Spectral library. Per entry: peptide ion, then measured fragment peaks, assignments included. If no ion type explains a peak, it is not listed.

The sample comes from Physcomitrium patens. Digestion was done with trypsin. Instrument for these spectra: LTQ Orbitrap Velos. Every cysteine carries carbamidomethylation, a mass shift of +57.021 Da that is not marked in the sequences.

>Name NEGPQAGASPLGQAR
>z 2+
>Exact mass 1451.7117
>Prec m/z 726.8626
m/z|norm. int.|assignment
226.118|2|internal PQ
244.093|2|b2
283.140|1|internal GPQ
354.179|1|internal GPQA
431.237|1|y4
509.196|1|b5-NH3
580.238|2|b6-NH3
641.372|23|y6
799.442|14|y8
856.463|100|y9
927.499|71|y10
1038.534|6|y11-NH3
1055.560|15|y11
1135.575|4|y12-NH3
1152.610|15|y12
1209.634|28|y13
Reliability: high, 99%

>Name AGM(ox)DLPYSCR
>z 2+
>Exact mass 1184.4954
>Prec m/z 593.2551
m/z|norm. int.|assignment
263.069|2|internal M(ox)D
276.101|1|b3
320.091|3|internal GM(ox)D
391.127|6|b4
440.214|2|b5-CH4SO
585.245|3|y4
665.272|5|y5-NH3
682.296|100|y5
795.380|15|y6
910.407|25|y7
Reliability: high, 99%